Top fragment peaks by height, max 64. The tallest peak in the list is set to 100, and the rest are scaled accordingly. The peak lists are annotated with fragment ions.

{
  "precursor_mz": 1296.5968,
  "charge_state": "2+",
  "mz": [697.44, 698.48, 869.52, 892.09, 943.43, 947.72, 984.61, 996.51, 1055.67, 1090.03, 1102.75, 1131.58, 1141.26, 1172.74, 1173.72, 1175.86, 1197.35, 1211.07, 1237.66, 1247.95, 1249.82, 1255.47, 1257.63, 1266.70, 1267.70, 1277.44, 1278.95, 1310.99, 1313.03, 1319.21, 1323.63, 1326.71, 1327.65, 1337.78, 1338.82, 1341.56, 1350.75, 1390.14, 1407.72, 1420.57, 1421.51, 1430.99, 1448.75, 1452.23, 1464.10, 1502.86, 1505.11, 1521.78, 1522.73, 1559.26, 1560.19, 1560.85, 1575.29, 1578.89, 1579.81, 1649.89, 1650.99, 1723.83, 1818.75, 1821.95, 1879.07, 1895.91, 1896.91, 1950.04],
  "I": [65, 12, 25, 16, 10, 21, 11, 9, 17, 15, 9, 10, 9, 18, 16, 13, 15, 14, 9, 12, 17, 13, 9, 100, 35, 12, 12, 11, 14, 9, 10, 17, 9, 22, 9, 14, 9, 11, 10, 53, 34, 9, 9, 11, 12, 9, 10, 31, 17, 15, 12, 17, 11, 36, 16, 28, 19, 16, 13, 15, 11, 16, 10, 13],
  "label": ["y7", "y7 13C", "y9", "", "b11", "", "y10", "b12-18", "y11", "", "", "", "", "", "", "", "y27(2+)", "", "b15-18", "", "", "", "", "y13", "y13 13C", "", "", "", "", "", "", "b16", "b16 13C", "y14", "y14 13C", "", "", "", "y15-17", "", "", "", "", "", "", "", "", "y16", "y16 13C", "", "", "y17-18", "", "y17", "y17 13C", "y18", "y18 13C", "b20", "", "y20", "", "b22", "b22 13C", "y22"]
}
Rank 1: QALTGGDGAGDAGPSAPNADGDPASGPLR, 90%
Mods: none
Chemical formula: C105H166N34O43
Matched intensity: 55%
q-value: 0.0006
Protein match: RAP domain-containing protein (CHLRE_09g389541v5, A0A2K3DE07)
Location: 102-130
Protein's organism: Chlamydomonas reinhardtii
Residues whose order the peaks leave open: Q1-A2, L3-D7, G8-A9, G10-D11, P14-S15, P17-N18, G21-D22, P23-R29

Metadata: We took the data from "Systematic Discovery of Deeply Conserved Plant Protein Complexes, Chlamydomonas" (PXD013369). Species: Chlamydomonas reinhardtii. Co-fractionation mass spectrometry (CF-MS) of Chlamydomonas reinhardtii native protein extracts, used to find conserved plant protein complexes. Whole-organism extract of strain UTEX 90 was separated by size exclusion and by ion exchange chromatography. An attempted nuclear extract of the cell-wall-less strain UTEX 2337 was separated by size exclusion. Each fraction was analysed by LC-MS/MS. The sample: run type: fraction series; strain: UTEX 2337 (cell wall-less); material: whole cells; extract: nuclear extract (CelLytic PN kit); method: size exclusion fractionation (BioSep-SEC-s4000), Orbitrap Fusion; fraction: 27. The peptides come from proteins digested with trypsin. Fragment masses are of low resolution, good to about 0.5 m/z.